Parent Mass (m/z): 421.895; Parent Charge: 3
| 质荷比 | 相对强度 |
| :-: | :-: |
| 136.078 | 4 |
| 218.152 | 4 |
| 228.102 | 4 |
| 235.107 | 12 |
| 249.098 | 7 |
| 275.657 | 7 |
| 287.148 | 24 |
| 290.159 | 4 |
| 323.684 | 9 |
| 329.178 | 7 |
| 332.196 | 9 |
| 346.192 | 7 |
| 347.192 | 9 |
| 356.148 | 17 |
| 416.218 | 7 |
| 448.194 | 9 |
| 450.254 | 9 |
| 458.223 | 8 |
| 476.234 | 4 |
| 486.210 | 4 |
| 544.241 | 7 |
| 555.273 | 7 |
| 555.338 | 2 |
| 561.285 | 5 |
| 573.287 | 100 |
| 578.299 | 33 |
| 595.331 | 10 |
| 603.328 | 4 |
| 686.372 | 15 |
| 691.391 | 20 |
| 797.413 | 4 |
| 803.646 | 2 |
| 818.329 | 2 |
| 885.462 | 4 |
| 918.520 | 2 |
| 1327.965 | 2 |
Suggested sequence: LQHAQLPEEAK
Conf.: 99%
Formula: C55H90N16O18 | Monoisotopic mass: 1262.6619 Da | Bonds covered: 7 of 10 | Neutral mass: 1262.663 Da
Assigned peaks: [(218.15, "y2+"), (347.19, "y3+"), (476.23, "y4+"), (573.29, "y5+"), (287.15, "y5++"), (686.37, "y6+"), (885.46, "y8+"), (450.25, "b4+"), (578.30, "b5+"), (691.39, "b6+"), (346.19, "b6++"), (329.18, "y3-H2O+"), (458.22, "y4-H2O+"), (555.27, "y5-H2O+"), (797.41, "y7-NH3+"), (561.29, "b5-NH3+"), (416.22, "p-NH3+++")]

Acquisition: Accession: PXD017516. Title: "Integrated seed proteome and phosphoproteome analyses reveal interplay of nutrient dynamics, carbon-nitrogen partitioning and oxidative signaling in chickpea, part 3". The sample derives from Cicer arietinum. Proteins were proteolysed with trypsin. Spectra from TripleTOF 6600.